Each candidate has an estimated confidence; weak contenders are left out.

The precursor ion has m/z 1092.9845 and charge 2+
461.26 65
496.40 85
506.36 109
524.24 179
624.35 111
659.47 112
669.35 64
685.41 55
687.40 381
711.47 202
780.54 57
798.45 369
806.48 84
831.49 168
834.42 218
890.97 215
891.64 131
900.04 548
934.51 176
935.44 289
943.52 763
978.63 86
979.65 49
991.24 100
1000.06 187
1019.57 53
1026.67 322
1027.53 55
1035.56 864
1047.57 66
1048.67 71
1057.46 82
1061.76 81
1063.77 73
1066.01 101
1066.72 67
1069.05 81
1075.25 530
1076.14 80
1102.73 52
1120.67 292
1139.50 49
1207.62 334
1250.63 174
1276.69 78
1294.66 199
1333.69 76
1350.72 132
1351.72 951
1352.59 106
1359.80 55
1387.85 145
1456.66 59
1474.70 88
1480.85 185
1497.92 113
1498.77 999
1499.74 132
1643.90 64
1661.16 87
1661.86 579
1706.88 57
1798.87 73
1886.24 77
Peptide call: DALSHYFGSSGQHSSYFER(+10) (0.99)
PTMs: a heavy SILAC label on R19
Monoisotopic mass: 2183.9536 Da
Explained intensity: 82%
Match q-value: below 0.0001
Protein match: Signal transduction protein TRAP (traP, Q7A2Q4)
Fragment matches: 461.26 [y(3)], 496.40 [a(5)], 506.36 [b(5)-H2O], 524.24 [b(5)], 624.35 [y(4)], 659.47 [a(6)], 669.35 [b(6)-H2O], 687.40 [b(6)], 711.47 [y(5)], 780.54 [y(6)-H2O], 798.45 [y(6)], 806.48 [a(7)], 831.49 [y(14)++], 834.42 [b(7)], 890.97 [y(15)-H2O++], 900.04 [y(15)++], 934.51 [y(16)-H2O++], 935.44 [y(7)], 943.52 [y(16)++], 978.63 [b(9)], 979.65 [b(9) isotope], 991.24 [y(17)-H2O++], 1000.06 [y(17)++], 1026.67 [y(18)-H2O++], 1035.56 [y(18)++], 1047.57 [b(10)-H2O], 1120.67 [y(9)], 1207.62 [y(10)], 1250.63 [b(12)], 1276.69 [y(11)-H2O], 1294.66 [y(11)], 1333.69 [y(12)-H2O], 1351.72 [y(12)], 1352.59 [y(12) isotope], 1359.80 [a(13)], 1456.66 [b(14)-H2O], 1474.70 [b(14)], 1498.77 [y(13)], 1499.74 [y(13) isotope], 1643.90 [y(14)-H2O], 1661.86 [y(14)], 1706.88 [b(16)-H2O], 1798.87 [y(15)]

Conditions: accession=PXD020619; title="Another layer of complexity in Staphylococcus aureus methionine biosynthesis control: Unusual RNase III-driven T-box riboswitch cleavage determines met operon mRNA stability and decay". Taxonomy: Staphylococcus aureus subsp. aureus str. Newman. Cleaved with trypsin. Fragmentation mode: CID. MS2 resolution: low (0.5 m/z tolerance).